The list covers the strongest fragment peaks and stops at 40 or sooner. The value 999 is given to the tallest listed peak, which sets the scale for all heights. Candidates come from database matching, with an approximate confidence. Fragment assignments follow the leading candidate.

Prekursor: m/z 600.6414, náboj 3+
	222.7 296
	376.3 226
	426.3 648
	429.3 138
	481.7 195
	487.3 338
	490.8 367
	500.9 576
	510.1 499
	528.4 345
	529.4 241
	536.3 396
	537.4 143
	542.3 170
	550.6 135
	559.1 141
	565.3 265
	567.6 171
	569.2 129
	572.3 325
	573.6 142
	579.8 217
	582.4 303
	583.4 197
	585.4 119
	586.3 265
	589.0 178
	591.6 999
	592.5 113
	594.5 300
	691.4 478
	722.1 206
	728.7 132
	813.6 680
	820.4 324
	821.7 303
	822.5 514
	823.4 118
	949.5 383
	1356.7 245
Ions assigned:
- y3++, 222.7
- y7++, 490.8
- y11++, 722.1
- b3, 528.4
- b4, 691.4
- b5, 820.4
- b6, 949.5
- b9, 1356.7
- b11++, 813.6
- y4-NH3, 542.3
- y6++ or y3-H2O, 426.3
- y7-H2O++ or y11+++, 481.7
First choice: [+229.1629]-QGIYEEYEDIRR 99%
Calculated mass: 1798.9053 Da
Precursor error: -1.6 ppm
Matched intensity: 36%
Cleavages seen: 7 of 11
From protein: Tyrosine-protein phosphatase non-receptor type 9 (Ptpn9, Q641Z2)
Location: 301-312
Order taken from the database: G2-I3, Y7-D9, I10-R11

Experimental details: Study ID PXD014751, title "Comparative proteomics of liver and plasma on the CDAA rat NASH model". Sample species: Rattus norvegicus. Recorded for this sample: strain: Han Wistar (RjHan:WI); time: 12 weeks on diet; diet: CDAA and CSAA animals mixed in one TMT plex. Digestion: trypsin. The measurements used Orbitrap Fusion Lumos as the mass spectrometer and CID for fragmentation. Low-resolution MS/MS; allow 0.5 m/z on fragment masses.